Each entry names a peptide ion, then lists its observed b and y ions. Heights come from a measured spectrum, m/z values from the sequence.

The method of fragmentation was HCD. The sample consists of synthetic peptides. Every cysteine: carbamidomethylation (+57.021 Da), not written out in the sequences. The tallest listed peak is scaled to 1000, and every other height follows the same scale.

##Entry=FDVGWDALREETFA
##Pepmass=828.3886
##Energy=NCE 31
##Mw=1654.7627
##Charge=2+
237.123/440 (y2)
263.103/1000 (b2)
338.171/80 (y3)
362.171/140 (b3)
419.193/190 (b4)
605.272/130 (b5)
659.807/30 (b11++)
720.299/60 (b6)
752.357/300 (y6)
865.441/250 (y7)
936.479/550 (y8)
1051.505/890 (y9)
1060.521/90 (b9)
1189.564/80 (b10)
1237.585/350 (y10)
1294.606/860 (y11)
1318.606/250 (b11)
1393.675/120 (y12)
1419.654/250 (b12)
1508.702/60 (y13)
//

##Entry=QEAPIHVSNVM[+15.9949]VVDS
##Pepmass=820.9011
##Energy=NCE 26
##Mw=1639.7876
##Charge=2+
221.077/100 (y2)
258.108/150 (b2)
320.145/80 (y3)
329.146/140 (b3)
419.214/60 (y4)
488.746/20 (b9++)
538.280/130 (b10++)
539.282/20 (b5)
566.249/70 (y5)
611.798/1000 (b11++)
661.332/680 (b12++)
676.341/40 (b6)
692.350/20 (y13++)
710.866/140 (b13++)
768.380/140 (b14++)
775.410/90 (b7)
779.360/20 (y7)
862.442/30 (b8)
866.392/20 (y8)
976.485/60 (b9)
1075.553/150 (b10)
1102.520/30 (y10)
1222.589/120 (b11)
1312.657/70 (y12)
1321.657/100 (b12)
1383.694/40 (y13)
1420.725/20 (b13)
//

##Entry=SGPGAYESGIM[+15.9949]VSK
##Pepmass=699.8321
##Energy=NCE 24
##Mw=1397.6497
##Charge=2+
147.113/20 (y1)
234.145/70 (y2)
242.114/20 (b3)
299.135/60 (b4)
333.213/40 (y3)
370.172/240 (b5)
480.249/50 (y4)
533.235/80 (b6)
593.333/10 (y5)
627.805/1000 (y12++)
650.354/70 (y6)
656.316/90 (y13++)
662.278/50 (b7)
737.386/150 (y7)
749.310/20 (b8)
866.429/170 (y8)
919.416/10 (b10)
1029.492/330 (y9)
1066.451/10 (b11)
1100.529/60 (y10)
1157.551/50 (y11)
1165.519/20 (b12)
//

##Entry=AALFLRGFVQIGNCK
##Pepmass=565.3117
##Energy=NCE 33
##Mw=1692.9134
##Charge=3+
143.081/310 (b2)
147.113/110 (y1)
256.166/190 (b3)
296.150/30 (y5++)
307.143/320 (y2)
421.186/110 (y3)
478.208/770 (y4)
589.809/90 (y10++)
591.292/520 (y5)
646.351/420 (y11++)
672.419/30 (b6)
719.350/180 (y6)
719.885/1000 (y12++)
729.441/50 (b7)
776.427/750 (y13++)
811.945/160 (y14++)
818.419/50 (y7)
876.509/220 (b8)
975.577/170 (b9)
1022.509/50 (y9)
1103.636/130 (b10)
//

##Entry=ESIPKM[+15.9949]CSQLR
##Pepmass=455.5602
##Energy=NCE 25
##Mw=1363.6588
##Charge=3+
175.119/10 (y1)
217.082/20 (b2)
288.203/20 (y2)
416.262/40 (y3)
469.731/110 (y7++)
503.294/30 (y4)
518.257/1000 (y8++)
574.799/60 (y9++)
618.315/20 (y10++)
663.324/30 (y5)
810.360/50 (y6)
//

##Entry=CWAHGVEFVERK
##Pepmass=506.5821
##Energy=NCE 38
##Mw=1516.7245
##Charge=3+
147.113/200 (y1)
152.111/50 (y2++)
266.166/160 (y4++)
278.110/460 (b4++)
303.214/330 (y2)
306.621/340 (b5++)
339.700/130 (y5++)
347.117/180 (b2)
356.155/60 (b6++)
404.222/90 (y6++)
418.154/190 (b3)
420.677/60 (b7++)
432.257/800 (y3)
482.267/50 (y8++)
531.325/1000 (y4)
550.796/500 (y9++)
555.213/120 (b4)
586.315/110 (y10++)
612.235/410 (b5)
678.393/890 (y5)
679.354/300 (y11++)
686.317/10 (b11++)
711.303/230 (b6)
807.436/670 (y6)
840.346/210 (b7)
906.504/140 (y7)
963.526/560 (y8)
987.414/60 (b8)
1100.585/30 (y9)
//

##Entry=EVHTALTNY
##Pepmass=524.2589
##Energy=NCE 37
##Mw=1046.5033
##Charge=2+
182.081/955 (y1)
229.118/15 (b2)
296.124/212 (y2)
366.177/864 (b3)
467.225/606 (b4)
510.256/121 (y4)
538.262/1000 (b5)
651.346/576 (b6)
752.394/106 (b7)
866.437/45 (b8)
//

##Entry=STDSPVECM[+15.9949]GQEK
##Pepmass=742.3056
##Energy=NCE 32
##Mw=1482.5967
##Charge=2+
147.113/90 (y1)
189.087/470 (b2)
276.155/90 (y2)
304.114/410 (b3)
391.146/310 (b4)
404.214/30 (y3)
461.235/230 (y4)
488.199/70 (b5)
498.710/20 (y8++)
547.236/1000 (y9++)
587.267/50 (b6)
590.752/170 (y10++)
608.271/150 (y5)
716.310/20 (b7)
768.302/390 (y6)
897.344/650 (y7)
996.412/250 (y8)
1093.465/820 (y9)
1180.497/150 (y10)
1295.524/150 (y11)
//

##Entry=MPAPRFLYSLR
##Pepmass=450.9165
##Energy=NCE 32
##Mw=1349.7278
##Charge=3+
175.119/80 (y1)
375.235/20 (y3)
526.306/390 (y8++)
538.298/30 (y4)
561.825/320 (y9++)
610.351/1000 (y10++)
651.382/10 (y5)
798.451/30 (y6)
//